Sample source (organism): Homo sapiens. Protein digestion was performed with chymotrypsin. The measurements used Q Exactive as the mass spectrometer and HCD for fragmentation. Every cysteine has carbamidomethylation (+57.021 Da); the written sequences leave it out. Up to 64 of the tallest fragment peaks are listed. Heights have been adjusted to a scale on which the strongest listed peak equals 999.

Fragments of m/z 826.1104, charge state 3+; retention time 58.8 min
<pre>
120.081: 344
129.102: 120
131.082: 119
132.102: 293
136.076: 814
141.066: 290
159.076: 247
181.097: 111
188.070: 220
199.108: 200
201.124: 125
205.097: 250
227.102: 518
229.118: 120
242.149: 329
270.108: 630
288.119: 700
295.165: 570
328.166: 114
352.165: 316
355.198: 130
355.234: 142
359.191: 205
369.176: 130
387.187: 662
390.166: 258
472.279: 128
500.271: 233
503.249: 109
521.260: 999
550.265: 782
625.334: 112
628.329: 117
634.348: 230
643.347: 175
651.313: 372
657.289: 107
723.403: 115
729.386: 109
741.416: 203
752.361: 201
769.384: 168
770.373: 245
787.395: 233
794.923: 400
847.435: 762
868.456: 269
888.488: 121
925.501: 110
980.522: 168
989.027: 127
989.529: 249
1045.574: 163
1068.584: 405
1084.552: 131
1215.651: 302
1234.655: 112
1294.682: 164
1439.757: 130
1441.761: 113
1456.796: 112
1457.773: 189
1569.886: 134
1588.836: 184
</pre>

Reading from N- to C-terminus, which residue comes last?
Leucine or isoleucine, symbol L/I.

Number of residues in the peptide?
Residue count: 22.

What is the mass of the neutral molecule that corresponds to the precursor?
It is 2475.309 Da, since (m/z − 1.00728) × 3 gives that value.

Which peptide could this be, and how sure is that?
GTEVIQLFPEKGNMGKILPEYL - 99%

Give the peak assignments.
- y(1), 132.102
- y(2), 295.165
- y(4), 521.260
- y(5), 634.348
- y(11), 1234.655
- y(14), 1588.836
- y(14)++, 794.923
- y(15)++, 868.456
- y(17)++, 989.027
- y(18)++, 1045.574
- b(2), 159.076
- b(3), 288.119
- b(4), 387.187
- b(5), 500.271
- b(6), 628.329
- b(7), 741.416
- b(8), 888.488
- y(4)-H2O, 503.249
- y(17)-NH3++, 980.522
- b(2)-H2O, 141.066
- b(3)-H2O, 270.108
- b(4)-H2O, 369.176
- b(7)-H2O, 723.403
- a(2), 131.082
- a(4), 359.191
- a(5), 472.279
- internal PE-CO, 199.108
- internal EV-CO, 201.124
- internal PE, 227.102
- internal EV, 229.118
- internal IQ, 242.149
- internal PEK, 355.198
- internal IQL, 355.234
- internal PEY, 390.166
- immonium F, 120.081
- immonium Y, 136.076
- y(17)++ isotope, 989.529

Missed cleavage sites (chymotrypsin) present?
Yes: after L7 and Y21 (2 in all).

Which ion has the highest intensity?
Ion: y(4). m/z: 521.260. Corresponds to the last 4 residues (PEYL), charge 1+.

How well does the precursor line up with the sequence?
A theoretical m/z of 826.1101 puts the error at +0.4 ppm.

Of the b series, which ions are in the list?
b2, b3, b4, b5, b6, b7 and b8.